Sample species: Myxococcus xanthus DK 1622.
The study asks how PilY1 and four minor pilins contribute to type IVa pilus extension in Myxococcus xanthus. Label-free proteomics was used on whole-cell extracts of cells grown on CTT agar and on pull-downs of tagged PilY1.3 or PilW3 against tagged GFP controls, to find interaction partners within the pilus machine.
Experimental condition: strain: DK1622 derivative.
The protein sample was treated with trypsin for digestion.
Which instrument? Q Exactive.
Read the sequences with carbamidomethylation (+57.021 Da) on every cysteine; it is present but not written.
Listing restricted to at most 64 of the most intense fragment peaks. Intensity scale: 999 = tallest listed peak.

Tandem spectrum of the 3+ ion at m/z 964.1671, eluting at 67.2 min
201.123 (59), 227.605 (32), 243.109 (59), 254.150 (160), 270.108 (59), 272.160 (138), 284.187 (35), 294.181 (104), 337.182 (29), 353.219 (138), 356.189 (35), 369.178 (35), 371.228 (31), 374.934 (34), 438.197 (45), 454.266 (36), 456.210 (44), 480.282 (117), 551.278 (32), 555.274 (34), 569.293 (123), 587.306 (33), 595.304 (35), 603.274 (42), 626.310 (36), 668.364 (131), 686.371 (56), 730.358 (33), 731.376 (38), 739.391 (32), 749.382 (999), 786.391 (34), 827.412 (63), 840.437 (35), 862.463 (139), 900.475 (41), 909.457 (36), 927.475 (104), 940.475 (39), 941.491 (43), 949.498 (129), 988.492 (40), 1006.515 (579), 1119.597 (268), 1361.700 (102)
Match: GLTVTDVATSPISMGVNQLGSLPGDSVFK, 0.90
Calculated mass: 2889.4794 Da | Error: +0.0 ppm | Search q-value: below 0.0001 | Stretches of unproven order: G1-T3, T5-D6, A8-V16, N17-Q18, P23-G24, S26-V27, F28-K29
Explained peaks:
294.181: y(2)
480.282: y(4)
595.304: y(5)
749.382: y(7)
862.463: y(8)
949.498: y(9)
1006.515: y(10)
1119.597: y(11)
1361.700: y(13)
272.160: b(3)
371.228: b(4)
587.306: b(6)
686.371: b(7)
731.376: y(7)-H2O
254.150: b(3)-H2O
353.219: b(4)-H2O
454.266: b(5)-H2O
569.293: b(6)-H2O
668.364: b(7)-H2O
739.391: b(8)-H2O
840.437: b(9)-H2O
927.475: b(10)-H2O
201.123: int TV
243.109: int NQ
270.108: int PGD
356.189: int NQL
456.210: int PGDSV
603.274: int PGDSVF